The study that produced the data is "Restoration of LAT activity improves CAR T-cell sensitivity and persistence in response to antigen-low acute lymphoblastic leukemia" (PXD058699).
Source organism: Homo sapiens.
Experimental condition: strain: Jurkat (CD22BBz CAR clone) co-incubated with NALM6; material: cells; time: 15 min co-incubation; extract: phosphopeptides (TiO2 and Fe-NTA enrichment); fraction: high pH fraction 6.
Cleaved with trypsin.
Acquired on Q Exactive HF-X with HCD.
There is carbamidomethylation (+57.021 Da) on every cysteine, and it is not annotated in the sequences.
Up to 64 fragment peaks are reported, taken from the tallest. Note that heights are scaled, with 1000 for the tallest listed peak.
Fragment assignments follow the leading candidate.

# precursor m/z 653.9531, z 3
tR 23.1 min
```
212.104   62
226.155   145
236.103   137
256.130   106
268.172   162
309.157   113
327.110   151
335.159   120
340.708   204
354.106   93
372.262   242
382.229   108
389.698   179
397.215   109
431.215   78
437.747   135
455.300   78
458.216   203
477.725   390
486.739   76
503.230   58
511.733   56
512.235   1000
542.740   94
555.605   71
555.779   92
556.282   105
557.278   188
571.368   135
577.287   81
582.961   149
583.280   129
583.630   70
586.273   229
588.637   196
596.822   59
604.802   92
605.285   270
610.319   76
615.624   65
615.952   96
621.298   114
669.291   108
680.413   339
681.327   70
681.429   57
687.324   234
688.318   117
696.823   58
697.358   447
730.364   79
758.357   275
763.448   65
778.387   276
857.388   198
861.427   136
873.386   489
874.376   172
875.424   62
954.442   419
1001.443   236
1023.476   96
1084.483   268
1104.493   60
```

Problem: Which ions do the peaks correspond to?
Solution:
- 372.262: y3
- 681.327: y6
- 778.387: y7
- 389.698: y7++
- 458.216: b3
- 586.273: b4
- 687.324: b5
- 758.357: b6
- 873.386: b7
- 1001.443: b8
- 455.300: y4-H3PO4
- 680.413: y7-H3PO4
- 340.708: y7-H3PO4++
- 861.427: y8-H3PO4
- 431.215: y8-H3PO4++
- 335.159: b5-H2O++
- 1084.483: b9-H3PO4
- 542.740: b9-H3PO4++
- 730.364: a6
- 621.298: parent-H3PO4+++

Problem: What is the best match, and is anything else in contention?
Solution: RWDQTADQT(+79.97)PGAT(+79.97)PKK
Chance of being right: 0.99

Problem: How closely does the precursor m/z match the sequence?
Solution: The error is +4.4 ppm, given a calculated m/z of 653.9502.

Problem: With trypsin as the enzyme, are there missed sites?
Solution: missed=2; after R1 and K15.

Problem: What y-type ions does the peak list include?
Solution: y3, y6 and y7.

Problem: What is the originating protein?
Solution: Splicing factor 3B subunit 1 (SF3B1, O75533), residues 199 to 214.